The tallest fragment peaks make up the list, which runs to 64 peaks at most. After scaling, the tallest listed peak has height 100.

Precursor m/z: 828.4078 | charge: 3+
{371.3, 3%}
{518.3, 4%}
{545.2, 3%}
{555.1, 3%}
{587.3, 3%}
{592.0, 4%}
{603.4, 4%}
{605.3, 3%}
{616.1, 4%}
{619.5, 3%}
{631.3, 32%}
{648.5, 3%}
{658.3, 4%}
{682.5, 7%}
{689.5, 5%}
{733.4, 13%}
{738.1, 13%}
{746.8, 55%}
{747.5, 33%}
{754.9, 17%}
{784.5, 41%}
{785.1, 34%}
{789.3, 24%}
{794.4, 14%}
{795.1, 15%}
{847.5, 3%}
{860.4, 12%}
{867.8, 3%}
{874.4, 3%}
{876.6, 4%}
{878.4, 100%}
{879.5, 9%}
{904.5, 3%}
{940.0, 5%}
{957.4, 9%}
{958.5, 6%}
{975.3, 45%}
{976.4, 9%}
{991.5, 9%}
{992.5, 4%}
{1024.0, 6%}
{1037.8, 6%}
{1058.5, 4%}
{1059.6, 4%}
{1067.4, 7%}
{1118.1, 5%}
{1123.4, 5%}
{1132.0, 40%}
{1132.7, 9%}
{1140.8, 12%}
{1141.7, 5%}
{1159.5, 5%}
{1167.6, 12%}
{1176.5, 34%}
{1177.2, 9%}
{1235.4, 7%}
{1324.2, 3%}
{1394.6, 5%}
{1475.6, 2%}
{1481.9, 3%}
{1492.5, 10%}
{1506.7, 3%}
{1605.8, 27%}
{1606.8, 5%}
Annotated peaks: 587.3 is b6-H2O, 605.3 is b6, 682.5 is b13++, 733.4 is b7, 746.8 is b14++, 794.4 is b15-H2O++, 847.5 is b8, 860.4 is y8-H2O, 878.4 is y8, 879.5 is y8 isotope, 904.5 is b9, 957.4 is b10-H2O, 958.5 is b10-H2O isotope, 975.3 is b10, 976.4 is b10 isotope, 991.5 is y9, 992.5 is y9 isotope, 1024.0 is b19++, 1058.5 is b20-H2O++, 1067.4 is b20++, 1132.0 is b21-H2O++, 1140.8 is b21++, 1167.6 is b22-H2O++, 1176.5 is b22++, 1394.6 is y12-NH3, 1475.6 is b14-NH3, 1605.8 is b15, 1606.8 is b15 isotope
Putative peptide: VYGTALQNGAPYQEIPQSESFAL - 0.90
Modified residues: none; Formula: C112H167N27O37; Theoretical neutral mass: 2482.2016 Da; Share of listed intensity explained: 58%; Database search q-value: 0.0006; Protein: 23S rRNA (guanosine(2553)-2'-O)-methyltransferase RlmP (rlmP, P94538); Protein positions: 179-201; Organism: Bacillus subtilis; Observed mass: 2482.202 Da; Residues whose order the peaks leave open: V1-L6, P11-Q13, P16-E19

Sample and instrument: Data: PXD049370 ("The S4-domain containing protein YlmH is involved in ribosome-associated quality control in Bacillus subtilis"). In terms of species, the sample is from Bacillus subtilis subsp. subtilis str. 168. Conditions of this sample: strain: 168; material: cells; medium: LB; extract: anti-FLAG affinity pull-down, in-gel tryptic digest. The peptides come from proteins digested with trypsin. The instrument was Q Exactive Plus. MS2 resolution: low (0.5 m/z tolerance).